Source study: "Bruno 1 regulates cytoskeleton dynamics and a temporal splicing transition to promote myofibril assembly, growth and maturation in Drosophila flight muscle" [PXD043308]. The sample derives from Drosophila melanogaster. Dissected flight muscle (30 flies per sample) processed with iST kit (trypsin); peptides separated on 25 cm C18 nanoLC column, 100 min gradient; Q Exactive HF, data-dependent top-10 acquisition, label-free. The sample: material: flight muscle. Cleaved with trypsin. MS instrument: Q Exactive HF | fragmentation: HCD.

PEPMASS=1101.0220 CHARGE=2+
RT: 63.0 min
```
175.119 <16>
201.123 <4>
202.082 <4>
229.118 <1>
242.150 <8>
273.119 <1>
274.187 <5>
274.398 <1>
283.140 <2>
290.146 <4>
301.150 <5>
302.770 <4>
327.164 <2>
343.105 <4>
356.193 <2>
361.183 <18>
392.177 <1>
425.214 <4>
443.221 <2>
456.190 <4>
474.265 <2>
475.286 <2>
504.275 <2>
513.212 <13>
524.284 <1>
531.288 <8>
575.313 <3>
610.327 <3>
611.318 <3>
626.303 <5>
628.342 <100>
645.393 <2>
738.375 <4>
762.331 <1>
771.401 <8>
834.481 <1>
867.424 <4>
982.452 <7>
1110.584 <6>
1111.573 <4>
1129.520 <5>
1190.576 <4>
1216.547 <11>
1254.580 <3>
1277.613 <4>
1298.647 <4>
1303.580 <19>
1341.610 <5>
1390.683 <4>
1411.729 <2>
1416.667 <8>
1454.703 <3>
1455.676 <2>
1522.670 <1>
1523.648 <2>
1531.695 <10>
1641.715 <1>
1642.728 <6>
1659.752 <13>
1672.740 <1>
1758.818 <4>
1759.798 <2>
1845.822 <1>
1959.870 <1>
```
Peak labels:
* 175.12 = y(1)
* 242.15 = b(2)
* 274.19 = y(2)
* 283.14 = internal-NSV-H2O
* 301.15 = internal-NSV
* 356.19 = b(3)
* 425.21 = b(4)-H2O
* 443.22 = b(4)
* 504.28 = y(4)
* 524.28 = b(5)-H2O
* 575.31 = y(5)
* 738.38 = y(6)
* 867.42 = y(7)
* 982.45 = y(8)
* 1129.52 = y(9)
* 1216.55 = y(10)
* 1303.58 = y(11)
* 1416.67 = y(12)
* 1531.70 = y(13)
* 1641.72 = y(14)-H2O
* 1642.73 = y(14)-NH3
* 1659.75 = y(14)
* 1758.82 = y(15)
* 1845.82 = y(16)
* 1959.87 = y(17)
Interpretation: LQNSVQDLSSFDEYATEVR (confident)
Modified residues: none; Molecular formula: C94H145N25O36; Theoretical neutral mass: 2200.0284 Da; Error: +0.5 ppm; Bond coverage: 16 of 18; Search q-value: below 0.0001; From protein: V-type proton ATPase subunit H (VhaSFD, Q9V3J1); Position in protein: 321-339; Protein's organism: Drosophila melanogaster; Stretches of unproven order: L1-Q2, T16-E17